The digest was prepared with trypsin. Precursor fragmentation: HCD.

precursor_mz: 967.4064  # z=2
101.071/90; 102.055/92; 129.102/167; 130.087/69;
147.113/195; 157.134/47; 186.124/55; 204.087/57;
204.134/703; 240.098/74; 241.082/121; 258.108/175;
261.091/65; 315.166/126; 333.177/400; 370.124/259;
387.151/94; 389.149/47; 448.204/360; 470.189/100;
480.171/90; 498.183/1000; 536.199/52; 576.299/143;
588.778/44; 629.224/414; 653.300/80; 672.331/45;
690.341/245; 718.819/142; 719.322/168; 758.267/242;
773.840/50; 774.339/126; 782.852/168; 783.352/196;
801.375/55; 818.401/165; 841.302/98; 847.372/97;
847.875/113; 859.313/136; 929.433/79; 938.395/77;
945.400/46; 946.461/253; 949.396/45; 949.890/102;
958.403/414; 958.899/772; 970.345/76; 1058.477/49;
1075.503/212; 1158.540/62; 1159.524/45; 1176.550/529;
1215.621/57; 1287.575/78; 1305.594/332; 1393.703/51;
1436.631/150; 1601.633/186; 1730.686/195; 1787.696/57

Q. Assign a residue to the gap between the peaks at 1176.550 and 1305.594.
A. For a gap of 129.044, the match is glutamate (E), with residue mass 129.043.

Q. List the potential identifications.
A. [Gln->pyro-Glu]-QEEQMETEQQNKDEGK
Estimated confidence: 99%
Next best: -

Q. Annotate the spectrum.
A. 147.113 = y1, 204.134 = y2, 333.177 = y3, 448.204 = y4, 576.299 = y5, 690.341 = y6, 818.401 = y7, 946.461 = y8, 1075.503 = y9, 1176.550 = y10, 588.778 = y10++, 1305.594 = y11, 653.300 = y11++, 1436.631 = y12, 718.819 = y12++, 782.852 = y13++, 847.372 = y14++, 241.082 = b2, 370.124 = b3, 498.183 = b4, 629.224 = b5, 758.267 = b6, 859.313 = b7, 1601.633 = b13, 1730.686 = b14, 1787.696 = b15, 129.102 = y1-H2O, 130.087 = y1-NH3, 186.124 = y2-H2O, 315.166 = y3-H2O, 672.331 = y6-H2O, 801.375 = y7-NH3, 929.433 = y8-NH3, 1058.477 = y9-NH3, 1158.540 = y10-H2O, 1159.524 = y10-NH3, 1287.575 = y11-H2O, 773.840 = y13-H2O++, 774.339 = y13-NH3++, 480.171 = b4-H2O, 841.302 = b7-H2O, 970.345 = b8-H2O, 470.189 = a4, 958.403 = precursor-H2O++, 958.899 = precursor-NH3++, 240.098 = internal-EQ-H2O, 258.108 = internal-EQ, 261.091 = internal-ME, 387.151 = internal-EEQ, 389.149 = internal-EQM, 101.071 = imm Q, 102.055 = imm E, 719.322 = y12++ iso1, 783.352 = y13++ iso1, 847.875 = y14++ iso1

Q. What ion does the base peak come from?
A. m/z 498.183 is identified as b4, representing the first 4 residues (QEEQ), charge 1+.

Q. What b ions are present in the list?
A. b2, b3, b4, b5, b6, b7, b13, b14 and b15.

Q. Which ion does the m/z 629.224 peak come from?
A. The peak at m/z 629.224 is b5: the first 5 residues (QEEQM), charge 1+.

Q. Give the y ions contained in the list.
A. y1, y2, y3, y4, y5, y6, y7, y8, y9, y10, y11, y12, y13 and y14.